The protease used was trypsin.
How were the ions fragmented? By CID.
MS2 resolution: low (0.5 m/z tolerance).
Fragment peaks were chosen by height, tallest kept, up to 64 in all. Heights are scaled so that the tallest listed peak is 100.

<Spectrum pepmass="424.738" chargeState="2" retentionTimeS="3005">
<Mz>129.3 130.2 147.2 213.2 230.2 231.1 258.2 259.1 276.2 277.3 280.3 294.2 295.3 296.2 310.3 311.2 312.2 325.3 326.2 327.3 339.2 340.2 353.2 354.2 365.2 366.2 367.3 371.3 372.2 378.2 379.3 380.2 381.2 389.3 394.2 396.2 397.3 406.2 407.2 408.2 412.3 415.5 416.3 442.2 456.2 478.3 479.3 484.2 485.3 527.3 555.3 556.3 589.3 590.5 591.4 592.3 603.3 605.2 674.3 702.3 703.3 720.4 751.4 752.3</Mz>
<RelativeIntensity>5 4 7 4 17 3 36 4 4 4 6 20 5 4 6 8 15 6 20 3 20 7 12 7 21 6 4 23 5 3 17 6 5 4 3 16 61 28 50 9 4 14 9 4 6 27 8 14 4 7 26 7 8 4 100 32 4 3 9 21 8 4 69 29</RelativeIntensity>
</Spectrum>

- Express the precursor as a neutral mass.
  847.461 Da; that is (m/z − 1.00728) times 2.

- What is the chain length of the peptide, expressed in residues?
  It contains 7 residues.

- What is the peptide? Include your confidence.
  PC(+57.02)LIAFK (very high, 99%)

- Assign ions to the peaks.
  147.2 = y1; 230.2 = a2; 258.2 = b2; 276.2 = y2-H2O; 294.2 = y2; 353.2 = b3-H2O; 365.2 = y3; 366.2 = y3 iso1; 371.3 = b3; 372.2 = b3 iso1; 456.2 = a4; 478.3 = y4; 479.3 = y4 iso1; 484.2 = b4; 485.3 = b4 iso1; 527.3 = a5; 555.3 = b5; 556.3 = b5 iso1; 591.4 = y5; 592.3 = y5 iso1; 674.3 = a6; 702.3 = b6; 703.3 = b6 iso1; 751.4 = y6; 752.3 = y6 iso1

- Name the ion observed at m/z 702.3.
  m/z 702.3 is assigned as b6, that is, the first 6 residues (PCLIAF), charge 1+.

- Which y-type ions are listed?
  y1, y2, y3, y4, y5 and y6.

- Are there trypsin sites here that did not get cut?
  No site was missed.

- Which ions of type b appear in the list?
  b2, b3, b4, b5 and b6.